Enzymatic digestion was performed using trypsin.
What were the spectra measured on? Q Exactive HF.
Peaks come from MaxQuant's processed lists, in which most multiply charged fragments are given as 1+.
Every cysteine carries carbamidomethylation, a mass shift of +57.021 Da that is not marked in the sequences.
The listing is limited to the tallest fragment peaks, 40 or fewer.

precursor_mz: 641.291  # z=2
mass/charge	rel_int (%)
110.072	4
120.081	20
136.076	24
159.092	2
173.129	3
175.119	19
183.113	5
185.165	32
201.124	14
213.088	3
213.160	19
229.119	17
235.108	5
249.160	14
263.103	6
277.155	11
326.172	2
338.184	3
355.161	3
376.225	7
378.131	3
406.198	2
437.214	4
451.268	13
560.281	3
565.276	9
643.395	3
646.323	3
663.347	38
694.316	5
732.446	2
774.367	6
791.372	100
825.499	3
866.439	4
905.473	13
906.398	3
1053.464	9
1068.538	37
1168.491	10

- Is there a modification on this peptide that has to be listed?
  Negative.

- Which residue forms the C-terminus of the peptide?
  Arginine, R.

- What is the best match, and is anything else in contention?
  {"IDFDPEQFDR": "firm, 99%"}

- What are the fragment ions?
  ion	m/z
Imm-F	120.081
y1	175.119
a2	201.124
int(DP)	213.088
b2	229.119
int(DF-CO)	235.108
int(DF)	263.103
int(PEQ)	355.161
int(DFD)	378.131
y3	437.214
y4	565.276
y5	694.316
y6	791.372
y7	906.398
y8	1053.464
y9	1168.491